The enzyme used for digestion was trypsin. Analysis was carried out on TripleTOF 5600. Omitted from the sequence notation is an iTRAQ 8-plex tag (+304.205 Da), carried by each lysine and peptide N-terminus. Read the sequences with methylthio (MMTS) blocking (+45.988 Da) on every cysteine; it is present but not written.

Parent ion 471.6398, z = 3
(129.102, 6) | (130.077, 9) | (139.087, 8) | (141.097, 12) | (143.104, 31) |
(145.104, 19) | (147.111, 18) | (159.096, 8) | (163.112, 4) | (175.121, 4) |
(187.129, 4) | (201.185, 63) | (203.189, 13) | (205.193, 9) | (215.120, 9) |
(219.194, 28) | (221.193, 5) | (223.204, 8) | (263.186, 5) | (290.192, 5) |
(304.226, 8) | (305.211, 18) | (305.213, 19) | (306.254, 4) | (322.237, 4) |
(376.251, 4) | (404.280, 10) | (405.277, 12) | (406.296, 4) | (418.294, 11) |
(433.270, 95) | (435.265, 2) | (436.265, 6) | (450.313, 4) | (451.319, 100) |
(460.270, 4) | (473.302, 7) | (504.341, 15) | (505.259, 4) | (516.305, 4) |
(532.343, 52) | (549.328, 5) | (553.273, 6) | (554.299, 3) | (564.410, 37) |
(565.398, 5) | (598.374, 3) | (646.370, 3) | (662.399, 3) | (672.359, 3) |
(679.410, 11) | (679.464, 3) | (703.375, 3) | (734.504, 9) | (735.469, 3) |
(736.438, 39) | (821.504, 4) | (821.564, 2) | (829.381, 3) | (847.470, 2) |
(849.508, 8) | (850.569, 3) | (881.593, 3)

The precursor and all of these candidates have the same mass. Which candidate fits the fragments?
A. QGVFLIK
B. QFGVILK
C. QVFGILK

Answer: C

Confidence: near certain
Assignments: 451.319 (y1), 564.410 (y2), 734.504 (y4), 881.593 (y5), 433.270 (b1), 532.343 (b2), 679.410 (b3), 736.438 (b4), 849.508 (b5), 405.277 (a1), 504.341 (a2), 305.213 (intact tag)